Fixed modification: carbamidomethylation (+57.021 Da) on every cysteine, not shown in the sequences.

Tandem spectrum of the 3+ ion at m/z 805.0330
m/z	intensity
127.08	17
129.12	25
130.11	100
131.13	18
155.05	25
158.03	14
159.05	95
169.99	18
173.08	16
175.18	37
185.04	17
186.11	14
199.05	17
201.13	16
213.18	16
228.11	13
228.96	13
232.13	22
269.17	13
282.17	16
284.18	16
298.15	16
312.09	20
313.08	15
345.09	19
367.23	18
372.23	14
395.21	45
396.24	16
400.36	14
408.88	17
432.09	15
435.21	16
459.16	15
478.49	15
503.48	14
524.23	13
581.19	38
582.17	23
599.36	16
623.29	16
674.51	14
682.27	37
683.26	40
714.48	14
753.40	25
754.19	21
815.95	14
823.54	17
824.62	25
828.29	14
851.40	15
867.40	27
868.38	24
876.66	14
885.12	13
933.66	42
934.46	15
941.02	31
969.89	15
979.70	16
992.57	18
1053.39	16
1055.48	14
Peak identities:
129.12 b2
159.05 imm W
175.18 y1
232.13 y2
312.09 b4-H2O
395.21 y3
396.24 y3 iso1
459.16 b5-H2O
581.19 y4
623.29 b13++
682.27 y5
753.40 y6
867.40 y7
1053.39 y8
Ranking:
#1 GANSFGPPSISTEDWNATWYGR: fairly high
Mods: none
Molecular formula: C108H149N29O35
Precursor error: +0.0 ppm
Share of listed intensity explained: 31%
Bond coverage: 10 of 21
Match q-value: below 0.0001
Protein match: Transketolase (tkt, A0QWY0)
Precursor neutral mass: 2412.077 Da
Residues whose order the peaks leave open: G1-A2, N3-E13

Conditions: This one is from Mycolicibacterium smegmatis. Protease used: trypsin. Mass spectrometer used: Orbitrap Fusion. Fragments were measured at unit resolution, so match them within 0.5 m/z.